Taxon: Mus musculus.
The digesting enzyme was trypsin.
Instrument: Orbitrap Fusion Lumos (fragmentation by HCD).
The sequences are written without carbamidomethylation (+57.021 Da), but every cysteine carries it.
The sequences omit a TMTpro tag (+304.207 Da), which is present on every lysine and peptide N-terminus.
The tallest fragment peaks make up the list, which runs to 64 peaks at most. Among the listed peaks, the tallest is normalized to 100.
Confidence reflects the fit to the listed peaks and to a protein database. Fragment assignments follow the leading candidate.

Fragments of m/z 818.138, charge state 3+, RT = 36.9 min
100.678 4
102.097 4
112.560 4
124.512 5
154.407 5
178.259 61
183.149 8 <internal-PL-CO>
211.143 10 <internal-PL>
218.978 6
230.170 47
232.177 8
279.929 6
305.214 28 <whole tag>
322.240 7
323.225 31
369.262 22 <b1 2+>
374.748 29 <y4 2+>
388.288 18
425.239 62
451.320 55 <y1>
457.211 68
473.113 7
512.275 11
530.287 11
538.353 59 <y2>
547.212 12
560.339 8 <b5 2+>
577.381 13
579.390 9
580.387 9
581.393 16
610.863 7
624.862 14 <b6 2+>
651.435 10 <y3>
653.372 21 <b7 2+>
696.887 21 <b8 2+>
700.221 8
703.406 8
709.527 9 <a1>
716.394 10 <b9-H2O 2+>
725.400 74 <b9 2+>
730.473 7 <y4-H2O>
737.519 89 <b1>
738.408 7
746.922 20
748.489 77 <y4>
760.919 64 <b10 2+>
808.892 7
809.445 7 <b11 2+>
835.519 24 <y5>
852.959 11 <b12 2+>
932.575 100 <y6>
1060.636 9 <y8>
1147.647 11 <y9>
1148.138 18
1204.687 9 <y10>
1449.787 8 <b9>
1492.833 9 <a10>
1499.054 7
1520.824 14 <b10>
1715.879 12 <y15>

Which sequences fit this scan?
KPGNNEGSGAPSPLSK
Posterior probability: 99%

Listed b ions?
b1, b5, b6, b7, b8, b9, b10, b11 and b12.

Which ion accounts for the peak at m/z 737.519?
m/z 737.519 corresponds to b1, i.e. the first residue (K), charge 1+.

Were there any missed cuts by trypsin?
Count: 0.